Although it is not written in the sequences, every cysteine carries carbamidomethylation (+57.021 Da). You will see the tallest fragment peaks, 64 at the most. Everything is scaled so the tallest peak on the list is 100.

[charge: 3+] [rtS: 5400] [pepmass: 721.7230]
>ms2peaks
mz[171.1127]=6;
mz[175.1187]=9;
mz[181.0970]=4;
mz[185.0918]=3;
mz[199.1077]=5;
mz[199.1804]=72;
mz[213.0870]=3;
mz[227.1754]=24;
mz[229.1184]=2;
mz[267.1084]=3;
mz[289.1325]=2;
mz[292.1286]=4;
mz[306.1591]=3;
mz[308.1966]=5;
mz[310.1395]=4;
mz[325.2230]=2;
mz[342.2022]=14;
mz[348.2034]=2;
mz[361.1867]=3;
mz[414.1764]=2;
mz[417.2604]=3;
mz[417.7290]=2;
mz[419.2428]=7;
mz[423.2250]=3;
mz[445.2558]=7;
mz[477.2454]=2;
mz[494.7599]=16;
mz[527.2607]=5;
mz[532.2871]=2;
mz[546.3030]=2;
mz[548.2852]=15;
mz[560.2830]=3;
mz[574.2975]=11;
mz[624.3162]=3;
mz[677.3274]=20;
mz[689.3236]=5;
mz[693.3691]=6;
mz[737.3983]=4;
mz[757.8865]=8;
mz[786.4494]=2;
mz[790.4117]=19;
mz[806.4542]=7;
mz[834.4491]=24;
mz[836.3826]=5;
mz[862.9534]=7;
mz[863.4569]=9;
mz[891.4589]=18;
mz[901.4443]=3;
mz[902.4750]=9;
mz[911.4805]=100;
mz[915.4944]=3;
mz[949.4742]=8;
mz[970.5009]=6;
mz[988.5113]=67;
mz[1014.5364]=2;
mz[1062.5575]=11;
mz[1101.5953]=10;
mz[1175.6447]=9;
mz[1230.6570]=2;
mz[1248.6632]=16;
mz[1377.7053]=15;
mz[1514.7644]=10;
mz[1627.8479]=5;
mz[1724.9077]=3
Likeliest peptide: LLDPPLHEFLPTLEELMR - 0.99
Modified residues: none; Backbone bonds with an ion: 16 of 17; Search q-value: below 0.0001; From protein: Pyruvate, phosphate dikinase (PPDK, P37213); Protein positions: 618-635; Taxon: Entamoeba histolytica; Precursor neutral mass: 2162.147 Da; Order not shown by the fragments: none
Assigned peaks:
  171.1127 internal PT-28
  175.1187 y1
  181.0970 internal PT-18
  185.0918 internal DP-28
  199.1077 internal PT
  199.1804 a2
  213.0870 internal DP
  227.1754 b2
  229.1184 internal LD
  267.1084 internal HE
  289.1325 y2-17
  306.1591 y2
  308.1966 internal PPL
  310.1395 internal DPP
  342.2022 b3
  348.2034 internal PLH
  414.1764 internal HEF
  419.2428 y3
  423.2250 internal LDPP
  445.2558 internal PPLH
  477.2454 internal PLHE
  494.7599 y8(2+)
  527.2607 internal LHEF
  548.2852 y4
  574.2975 internal PPLHE
  624.3162 internal PLHEF
  677.3274 y5
  737.3983 internal PLHEFL
  757.8865 y12(2+)
  786.4494 b7
  790.4117 y6
  862.9534 y14(2+)
  863.4569 y14(2+) M+1
  891.4589 y7
  902.4750 y15-18(2+)
  911.4805 y15(2+)
  915.4944 b8
  970.5009 y8-18
  988.5113 y8
  1062.5575 b9
  1101.5953 y9
  1175.6447 b10
  1230.6570 y10-18
  1248.6632 y10
  1377.7053 y11
  1514.7644 y12
  1627.8479 y13
  1724.9077 y14

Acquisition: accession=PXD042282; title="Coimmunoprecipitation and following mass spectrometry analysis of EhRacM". Taxon: Entamoeba histolytica HM-1:IMSS. Conditions of this sample: strain: HM-1:IMSS; material: trophozoites; genotype: empty vector (pEhEx-HA mock); treatment: DSP crosslinking; medium: BIS medium; extract: anti-HA co-immunoprecipitation eluate. Digested with trypsin. Instrument for these spectra: Orbitrap Fusion Lumos.